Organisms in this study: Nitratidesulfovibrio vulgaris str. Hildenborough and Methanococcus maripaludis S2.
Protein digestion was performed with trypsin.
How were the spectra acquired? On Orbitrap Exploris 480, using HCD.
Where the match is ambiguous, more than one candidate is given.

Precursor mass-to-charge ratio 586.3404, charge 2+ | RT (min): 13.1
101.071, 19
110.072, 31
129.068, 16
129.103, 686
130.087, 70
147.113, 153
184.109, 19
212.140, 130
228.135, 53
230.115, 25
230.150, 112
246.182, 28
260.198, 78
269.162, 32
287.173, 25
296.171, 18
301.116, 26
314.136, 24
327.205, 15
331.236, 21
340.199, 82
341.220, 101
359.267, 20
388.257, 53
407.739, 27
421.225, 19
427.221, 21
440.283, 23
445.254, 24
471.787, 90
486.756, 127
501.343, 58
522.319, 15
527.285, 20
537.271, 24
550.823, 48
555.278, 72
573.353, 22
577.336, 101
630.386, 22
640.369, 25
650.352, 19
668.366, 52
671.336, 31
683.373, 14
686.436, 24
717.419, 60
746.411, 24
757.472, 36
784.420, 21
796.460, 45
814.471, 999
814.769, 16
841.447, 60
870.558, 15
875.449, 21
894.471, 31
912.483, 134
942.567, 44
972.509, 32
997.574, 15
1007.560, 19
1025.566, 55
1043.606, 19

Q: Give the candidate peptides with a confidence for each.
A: AGTKPSELGALK
Assignment confidence: 99%

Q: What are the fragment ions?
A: 147.113 [y1], 260.198 [y2], 331.236 [y3], 388.257 [y4], 501.343 [y5], 630.386 [y6], 717.419 [y7], 814.471 [y8], 407.739 [y8(2+)], 942.567 [y9], 471.787 [y9(2+)], 1043.606 [y10], 550.823 [y11(2+)], 129.068 [b2], 230.115 [b3], 671.336 [b7], 784.420 [b8], 841.447 [b9], 421.225 [b9(2+)], 912.483 [b10], 1025.566 [b11], 129.103 [y1-H2O], 130.087 [y1-NH3], 796.460 [y8-H2O], 340.199 [b4-H2O], 894.471 [b10-H2O], 1007.560 [b11-H2O], 101.071 [a2], 997.574 [a11], 577.336 [parent-H2O(2+)], 212.140 [int TK-H2O], 230.150 [int TK], 269.162 [int GTK-H2O], 287.173 [int GTK], 314.136 [int PSE], 327.205 [int TKP], 427.221 [int PSEL], 555.278 [int PSELGA]